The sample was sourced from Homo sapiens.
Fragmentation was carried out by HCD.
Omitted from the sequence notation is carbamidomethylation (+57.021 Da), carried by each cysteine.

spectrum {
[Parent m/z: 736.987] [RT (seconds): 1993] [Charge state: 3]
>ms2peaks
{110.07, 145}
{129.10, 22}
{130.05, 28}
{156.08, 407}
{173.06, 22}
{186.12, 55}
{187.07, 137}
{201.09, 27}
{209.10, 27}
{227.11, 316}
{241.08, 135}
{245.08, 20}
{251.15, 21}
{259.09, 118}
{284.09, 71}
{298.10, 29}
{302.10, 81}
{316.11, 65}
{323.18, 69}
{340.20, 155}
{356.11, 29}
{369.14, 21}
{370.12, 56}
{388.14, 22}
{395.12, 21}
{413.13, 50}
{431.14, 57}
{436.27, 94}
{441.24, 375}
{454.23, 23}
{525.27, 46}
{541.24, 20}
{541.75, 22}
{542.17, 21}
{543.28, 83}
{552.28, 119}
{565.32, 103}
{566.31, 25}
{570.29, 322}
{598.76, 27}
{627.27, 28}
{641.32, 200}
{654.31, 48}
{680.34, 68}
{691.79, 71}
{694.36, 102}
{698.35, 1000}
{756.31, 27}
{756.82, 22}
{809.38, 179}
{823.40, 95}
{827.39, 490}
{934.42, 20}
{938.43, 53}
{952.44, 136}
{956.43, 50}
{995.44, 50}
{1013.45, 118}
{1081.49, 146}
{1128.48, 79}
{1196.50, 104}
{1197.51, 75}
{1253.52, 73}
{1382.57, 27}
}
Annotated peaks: y1 +H (156.08) | y2 +A (227.11) | y3 +L (340.20) | y4 +T (441.24) | y5 +E (570.29) | y6 +A (641.32) | y7 +G (698.35) | y8 +E (827.39) | y9 +E (956.43) | y10 +G (1013.45) | y11 +D (1128.48) | b2 +KG (186.12) | b3 +H (323.18) | b4 +L (436.27) | b6 +EE (694.36) | b7 +E (823.40) | b8 +E (952.44) | b9 +E (1081.49) | b9 2+ (541.24) | b10 +D (1196.50) | b10 2+ (598.76) | b11 +G (1253.52) | b11 2+ (627.27) | b12 +E (1382.57) | b12 2+ (691.79) | b13 2+ +E (756.31) | y2-H2O (209.10) | y5-H2O (552.28) | y7-H2O (680.34) | y8-H2O (809.38) | y9-H2O (938.43) | y10-H2O (995.44) | b8-H2O (934.42) | internal DG (173.06) | internal GE (187.07) | internal AE (201.09) | internal EE-H2O (241.08) | internal ED (245.08) | internal HL (251.15) | internal EE (259.09) | internal EDG-H2O (284.09) | internal GEE-H2O (298.10) | internal EDG (302.10) | internal GEE (316.11) | internal EEE-H2O (370.12) | internal EEE (388.14) | internal EEDG (431.14) | imm(H) (110.07) | b9 2+ isotope (541.75)
Proposed peptide: KGHLEEEEEDGEEGAETLAH (prob. 99%)
Mods: none; Molecular formula: C90H137N25O40; Calculated mass: 2207.9455 Da; Explained intensity: 91%; Source protein: Transferrin receptor protein 2 (TFR2, Q9UP52); Position in protein: 31-50; Protein's organism: Homo sapiens; Observed mass: 2207.939 Da; Stretches of unproven order: K1-G2